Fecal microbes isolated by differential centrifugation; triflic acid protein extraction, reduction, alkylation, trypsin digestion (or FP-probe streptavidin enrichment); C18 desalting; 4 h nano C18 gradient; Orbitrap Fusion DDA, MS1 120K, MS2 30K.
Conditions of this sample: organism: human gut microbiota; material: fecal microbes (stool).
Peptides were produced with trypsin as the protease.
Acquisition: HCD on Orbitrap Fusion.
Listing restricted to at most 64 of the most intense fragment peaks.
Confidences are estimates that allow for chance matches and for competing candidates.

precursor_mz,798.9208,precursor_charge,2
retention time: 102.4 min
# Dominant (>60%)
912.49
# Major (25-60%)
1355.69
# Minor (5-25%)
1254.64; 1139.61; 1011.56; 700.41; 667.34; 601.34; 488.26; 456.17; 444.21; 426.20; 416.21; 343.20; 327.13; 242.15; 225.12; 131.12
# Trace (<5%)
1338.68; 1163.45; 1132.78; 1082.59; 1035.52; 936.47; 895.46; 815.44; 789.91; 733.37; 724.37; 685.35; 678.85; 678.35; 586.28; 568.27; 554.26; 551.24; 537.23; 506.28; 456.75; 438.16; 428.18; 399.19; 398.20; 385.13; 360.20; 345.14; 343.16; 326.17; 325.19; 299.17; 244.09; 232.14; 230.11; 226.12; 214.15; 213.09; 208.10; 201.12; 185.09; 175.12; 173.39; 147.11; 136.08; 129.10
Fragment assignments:
m/z 175.12: y1
m/z 232.14: y2
m/z 360.20: y3
m/z 488.26: y4
m/z 601.34: y5
m/z 700.41: y6
m/z 815.44: y7
m/z 912.49: y8
m/z 456.75: y8++
m/z 1011.56: y9
m/z 506.28: y9++
m/z 1082.59: y10
m/z 1139.61: y11
m/z 1254.64: y12
m/z 1355.69: y13
m/z 678.35: y13++
m/z 242.15: b2
m/z 343.20: b3
m/z 586.28: b6
m/z 685.35: b7
m/z 895.46: y8-NH3
m/z 733.37: y14-H2O++
m/z 225.12: b2-NH3
m/z 325.19: b3-H2O
m/z 326.17: b3-NH3
m/z 568.27: b6-H2O
m/z 667.34: b7-H2O
m/z 214.15: a2
m/z 789.91: prec-H2O++
m/z 185.09: PD-CO internal
m/z 213.09: PD internal
m/z 230.11: QT internal
m/z 244.09: N(deam)GA internal
m/z 327.13: QTN(deam)-H2O internal
m/z 343.16: N(deam)GAV internal
m/z 345.14: QTN(deam) internal
m/z 678.85: y13++ 13C
Suggested sequence: LQTN(deam)GAVPDVLQQGR
Posterior probability: 0.99
Modified residues: deamidation on N4; Precursor error: +0.2 ppm; Explained intensity: 78%; Bond coverage: 13 of 14; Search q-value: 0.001; Measured neutral mass: 1595.827 Da; Order taken from the database: L1-Q2